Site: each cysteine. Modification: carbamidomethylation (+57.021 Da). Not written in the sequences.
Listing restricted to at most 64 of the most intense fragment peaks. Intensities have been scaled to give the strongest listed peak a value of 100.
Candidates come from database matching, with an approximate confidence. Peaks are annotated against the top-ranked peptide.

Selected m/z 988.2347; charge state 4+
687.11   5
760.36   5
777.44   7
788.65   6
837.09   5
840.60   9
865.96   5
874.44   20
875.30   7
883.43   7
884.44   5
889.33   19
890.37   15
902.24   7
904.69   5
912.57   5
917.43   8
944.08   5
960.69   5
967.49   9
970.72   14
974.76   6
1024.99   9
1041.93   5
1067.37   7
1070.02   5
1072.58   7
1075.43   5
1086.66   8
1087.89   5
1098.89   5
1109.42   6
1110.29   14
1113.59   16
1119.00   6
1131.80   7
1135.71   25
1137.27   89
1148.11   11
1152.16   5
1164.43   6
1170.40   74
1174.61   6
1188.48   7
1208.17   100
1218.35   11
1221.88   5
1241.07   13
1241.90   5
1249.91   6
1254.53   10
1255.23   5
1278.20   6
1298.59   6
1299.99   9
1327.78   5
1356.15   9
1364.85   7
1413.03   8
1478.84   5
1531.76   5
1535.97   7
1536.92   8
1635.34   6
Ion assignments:
1024.99: y17++
1110.29: y19++
1174.61: y20++
1218.35: y21++
1299.99: y22++
1356.15: y23++
1113.59: y30+++
1137.27: y31+++
1170.40: y32+++
1208.17: y33+++
1241.07: y34+++
967.49: y8-H2O or y16++
Ranking:
  DNVLVADGAIGTILYSEGLDTCPEAYNLSHPDK[Label:13C(6)15N(2)]VER[Label:13C(6)15N(4)]: 99%
Molecular formula: C158[13C]12H267N39[15N]6O60S
Error: -1.9 ppm
Explained intensity: 49%
Bonds covered: 11 of 35
Source protein: 5-methyltetrahydrofolate-homocysteine methyltransferase (metH, A0A0H3KAS5)
Location: 10-45
Species: Staphylococcus aureus
Precursor neutral mass: 3948.910 Da
Order taken from the database: D1-N2, D7-I13, G18-L19, D20-R36

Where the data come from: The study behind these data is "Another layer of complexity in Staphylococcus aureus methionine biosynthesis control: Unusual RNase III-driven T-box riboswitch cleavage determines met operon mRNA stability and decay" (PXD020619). The sample was sourced from Staphylococcus aureus subsp. aureus str. Newman. Protease for the digest: trypsin. Dissociation method: CID. Fragment tolerance: 0.5 m/z.